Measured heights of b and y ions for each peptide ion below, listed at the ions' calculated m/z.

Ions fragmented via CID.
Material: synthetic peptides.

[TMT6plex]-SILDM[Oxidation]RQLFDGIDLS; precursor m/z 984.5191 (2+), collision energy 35
430.2863	3	b2
543.3704	3	b3
619.2933	6	y6
658.3973	71	b4
675.3761	6	b9²⁺
732.8895	68	b10²⁺
761.4003	9	b11²⁺
766.3618	97	y7
805.4327	3	b5
817.9423	15	b12²⁺
826.4216	6	y14²⁺
875.4558	100	b13²⁺
879.4458	97	y8
931.9978	71	b14²⁺
961.5338	12	b6
1202.6765	3	b8
1310.6409	26	y11
1349.7449	3	b9

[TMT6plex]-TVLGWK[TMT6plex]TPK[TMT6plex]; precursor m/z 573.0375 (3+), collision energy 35
188.6415	2	y1²⁺
331.2179	19	b1
376.2757	26	y1
430.2863	24	b2
466.3207	21	y4²⁺
473.3285	67	y2
543.3704	29	b3
559.3604	100	y5²⁺
587.8711	38	y6²⁺
600.3918	38	b4
622.8920	57	b7²⁺
644.4131	60	y7²⁺
671.4184	5	b8²⁺
693.9473	57	y8²⁺
786.4711	12	b5
931.6341	5	y4
1244.7767	2	b7

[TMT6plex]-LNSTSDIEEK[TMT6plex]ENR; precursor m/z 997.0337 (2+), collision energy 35
289.1619	2	y2
343.2543	6	b1
457.2972	9	b2
544.3292	6	b3
573.8195	7	y7²⁺
631.3329	1	y8²⁺
645.3769	7	b4
674.8489	1	y9²⁺
725.3727	2	y10²⁺
732.4089	6	b5
768.8888	3	y11²⁺
775.4623	37	y4
788.4351	3	b10²⁺
825.9103	8	y12²⁺
847.4359	100	b6
852.9564	9	b11²⁺
904.5049	26	y5
909.9779	34	b12²⁺
960.5200	14	b7
1033.5476	10	y6
1089.5625	27	b8
1146.6316	92	y7
1218.6051	21	b9
1261.6586	5	y8
1348.6906	12	y9
1449.7383	6	y10
1536.7703	8	y11
1575.8630	1	b10
1650.8132	13	y12
1704.9056	8	b11
1818.9485	10	b12

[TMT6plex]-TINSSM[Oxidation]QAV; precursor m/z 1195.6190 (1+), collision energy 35
444.3019	13	b2
558.3448	19	b3
645.3769	17	b4
732.4089	30	b5
752.3243	2	y7
865.4084	3	y8
879.4443	22	b6
1007.5029	51	b7
1078.5400	100	b8

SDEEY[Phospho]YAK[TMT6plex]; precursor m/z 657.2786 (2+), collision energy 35
203.0663	2	b2
332.1089	6	b3
376.2757	100	y1
427.2065	1	y4²⁺
447.3128	70	y2
461.1514	11	b4
491.7278	7	y5²⁺
556.2491	24	y6²⁺
610.3762	83	y3
613.7626	4	y7²⁺
704.1811	41	b5
853.4058	37	y4
867.2444	24	b6
938.2816	46	b7
982.4484	9	y5

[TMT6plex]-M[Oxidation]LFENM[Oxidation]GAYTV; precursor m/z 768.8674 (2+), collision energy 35
382.1973	17	y3
490.2897	17	b2
637.3581	33	b3
657.2913	17	y6
880.4436	33	b5
1155.5376	100	b8
1318.6010	50	b9

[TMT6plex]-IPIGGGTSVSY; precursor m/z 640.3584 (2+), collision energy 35
182.0812	2	y1
269.1132	34	y2
343.2543	66	b1
368.1816	4	y3
455.2137	4	y4
553.3911	23	b3
556.2613	2	y5
610.4125	7	b4
613.2828	5	y6
667.4340	2	b5
670.3043	2	y7
724.4555	4	b6
727.3257	21	y8
825.5032	7	b7
912.5352	7	b8
937.4625	100	y10
1011.6036	79	b9
1098.6356	5	b10

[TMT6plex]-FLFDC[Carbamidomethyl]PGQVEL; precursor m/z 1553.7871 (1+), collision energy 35
490.3227	6	b2
637.3911	9	b3
642.3457	5	y6
752.4180	100	b4
802.3763	5	y7
912.4487	47	b5
917.4033	2	y8
1009.5015	11	b6
1064.4717	2	y9
1066.5229	8	b7
1177.5558	4	y10
1194.5815	58	b8
1293.6499	63	b9
1422.6925	76	b10